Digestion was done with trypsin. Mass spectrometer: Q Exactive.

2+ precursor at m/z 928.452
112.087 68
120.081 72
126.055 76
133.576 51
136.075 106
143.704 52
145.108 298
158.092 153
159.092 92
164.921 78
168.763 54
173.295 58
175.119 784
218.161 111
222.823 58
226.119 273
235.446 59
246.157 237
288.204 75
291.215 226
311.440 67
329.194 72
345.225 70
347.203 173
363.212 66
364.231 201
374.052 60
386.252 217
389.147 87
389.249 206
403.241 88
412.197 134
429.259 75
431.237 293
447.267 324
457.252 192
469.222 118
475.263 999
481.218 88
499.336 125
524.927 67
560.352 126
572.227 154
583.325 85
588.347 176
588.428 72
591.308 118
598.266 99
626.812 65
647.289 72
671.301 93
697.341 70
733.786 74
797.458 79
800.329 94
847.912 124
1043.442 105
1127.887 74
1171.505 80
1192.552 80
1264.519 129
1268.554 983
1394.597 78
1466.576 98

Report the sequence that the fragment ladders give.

At charge 2+, a precursor m/z of 928.452 gives a neutral mass of 1854.889 Da.

y series, read from the C-terminus, starting from water plus a proton (19.018):
y1 175.119: +156.101 = R
y3 469.222: +294.103 = a gap (could be F + M(+15.99), or M + Y, in either order)
y4 598.266: +129.044 = E
y(n) 1043.442: +445.176 = an unassigned stretch
y(n) 1171.505: +128.063 = Q
y(n) 1268.554: +97.049 = P
What is left from the last y ion to MH+: 587.34 = an unassigned stretch

The b-ion series, read from the N-terminus, with a start of 1.007 (one proton):
b1 246.157: +245.150 = T with the terminal +144.10
b2 347.203: +101.046 = T
b3 475.263: +128.060 = Q
b4 588.347: +113.084 = L/I

So far the sequence reads (itraq4)-TTQLPQ<gap 445.176>E<gap 294.103>R, with masses in place of the unread parts. Any L could be I.

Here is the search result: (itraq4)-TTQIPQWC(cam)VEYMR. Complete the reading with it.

WC(cam)V weighs 445.178, for the gap of 445.176.
YM weighs 294.104, for the gap of 294.103.
Total: 1854.888 Da calculated, 1854.889 Da from the precursor.

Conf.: 0.99
Peak assignments: 112.087 [imm. R-NH3] | 136.075 [imm. Y] | 145.108 [whole tag] | 158.092 [y1-NH3] | 159.092 [imm. W] | 175.119 [y1] | 218.161 [a1] | 226.119 [PQ internal] | 246.157 [b1] | 329.194 [b2-H2O] | 347.203 [b2] | 389.147 [C(cam)VE internal] | 412.197 [PQW internal] | 447.267 [a3] | 457.252 [b3-H2O] | 469.222 [y3] | 475.263 [b3] | 560.352 [a4] | 572.227 [PQWC(cam) internal] | 588.347 [b4] | 598.266 [y4] | 671.301 [PQWC(cam)V internal] | 1043.442 [y7] | 1171.505 [y8] | 1268.554 [y9]